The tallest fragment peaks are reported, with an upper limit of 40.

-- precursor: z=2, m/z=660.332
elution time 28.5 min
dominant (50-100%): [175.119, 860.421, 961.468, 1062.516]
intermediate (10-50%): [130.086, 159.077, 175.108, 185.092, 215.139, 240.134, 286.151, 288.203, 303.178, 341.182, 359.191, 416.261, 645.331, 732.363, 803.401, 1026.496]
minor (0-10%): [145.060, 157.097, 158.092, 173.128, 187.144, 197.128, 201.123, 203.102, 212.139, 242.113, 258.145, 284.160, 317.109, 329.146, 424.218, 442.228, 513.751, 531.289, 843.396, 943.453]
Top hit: GSITTGASNDLQR
Confidence in the match: 0.99
Other candidates: none close
Modified residues: none; Chemical formula: C52H90N18O22; Theoretical neutral mass: 1318.6477 Da; Intensity explained: 89%; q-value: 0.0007
Peak labels: 145.060 [b2] | 158.092 [y1-NH3] | 159.077 [internal TG] | 173.128 [internal SI-CO] | 175.108 [internal TT-CO] | 175.119 [y1] | 185.092 [internal TT-H2O] | 187.144 [internal IT-CO] | 197.128 [internal IT-H2O] | 201.123 [internal SI] | 203.102 [internal TT] | 215.139 [internal IT] | 240.134 [b3-H2O] | 258.145 [b3] | 286.151 [y2-NH3] | 303.178 [y2] | 317.109 [internal SND] | 341.182 [b4-H2O] | 359.191 [b4] | 416.261 [y3] | 442.228 [b5-H2O] | 531.289 [y4] | 645.331 [y5] | 732.363 [y6] | 803.401 [y7] | 843.396 [y8-NH3] | 860.421 [y8] | 943.453 [y9-H2O] | 961.468 [y9] | 1062.516 [y10]

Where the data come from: This sample is of Synechococcus elongatus PCC 7942 = FACHB-805 origin. Isolated thylakoid membranes digested in-solution with trypsin (Rapigest, ammonium bicarbonate), C18 StageTip desalting; nanoLC-MS/MS on a Q Exactive in data-dependent top-10 mode; label-free quantification in Progenesis QI. enzyme=trypsin. Spectra from Q Exactive.